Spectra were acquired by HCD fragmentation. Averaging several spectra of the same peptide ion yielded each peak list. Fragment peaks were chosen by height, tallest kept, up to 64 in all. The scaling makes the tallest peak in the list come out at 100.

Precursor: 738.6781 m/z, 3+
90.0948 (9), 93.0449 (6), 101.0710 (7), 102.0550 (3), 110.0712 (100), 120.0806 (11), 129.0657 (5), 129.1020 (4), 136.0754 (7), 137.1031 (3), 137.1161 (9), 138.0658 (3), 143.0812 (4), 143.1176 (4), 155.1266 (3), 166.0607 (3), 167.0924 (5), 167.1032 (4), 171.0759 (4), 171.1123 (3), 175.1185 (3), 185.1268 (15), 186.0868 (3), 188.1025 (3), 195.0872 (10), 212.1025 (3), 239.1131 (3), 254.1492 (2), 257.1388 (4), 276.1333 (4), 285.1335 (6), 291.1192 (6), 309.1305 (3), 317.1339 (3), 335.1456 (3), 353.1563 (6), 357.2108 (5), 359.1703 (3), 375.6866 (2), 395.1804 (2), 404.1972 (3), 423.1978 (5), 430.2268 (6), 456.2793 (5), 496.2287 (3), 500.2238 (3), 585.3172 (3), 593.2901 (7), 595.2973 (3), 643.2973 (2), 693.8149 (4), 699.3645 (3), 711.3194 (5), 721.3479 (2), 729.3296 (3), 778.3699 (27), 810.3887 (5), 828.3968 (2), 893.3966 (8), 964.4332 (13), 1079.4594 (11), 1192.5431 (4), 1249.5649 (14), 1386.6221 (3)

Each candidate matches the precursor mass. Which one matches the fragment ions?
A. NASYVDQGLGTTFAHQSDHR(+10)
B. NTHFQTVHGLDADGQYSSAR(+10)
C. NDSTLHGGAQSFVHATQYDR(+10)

Chosen: B (NTHFQTVHGLDADGQYSSAR(+10)). b and y ion matches: 3 for A, 16 for B and 1 for C.

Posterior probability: 0.99
Assignments: imm(H) at 110.07, y7 at 778.37, y1 at 185.13, y12 at 1249.56, y9 at 964.43, imm(F) at 120.08, y10 at 1079.46, int(HG) at 195.09, y8 at 893.40, imm(Y) at 136.08, y5 at 593.29, imm(Q) at 101.07, int(HF) at 285.13, b3 at 353.16, y4 at 430.23, int(HG-CO) at 167.09, b7-H2O at 810.39, b6-H2O at 711.32, int(HGLD) at 423.20, int(HF-CO) at 257.14, y11 at 1192.54, y13^2 at 693.81, int(FQ) at 276.13, int(GL-CO) at 143.12, b3-H2O at 335.15, a2 at 188.10, int(TH) at 239.11, y13 at 1386.62, b4 at 500.22, int(GQ) at 186.09, int(GL) at 171.11, b6 at 729.33, y6 at 721.35, b7 at 828.40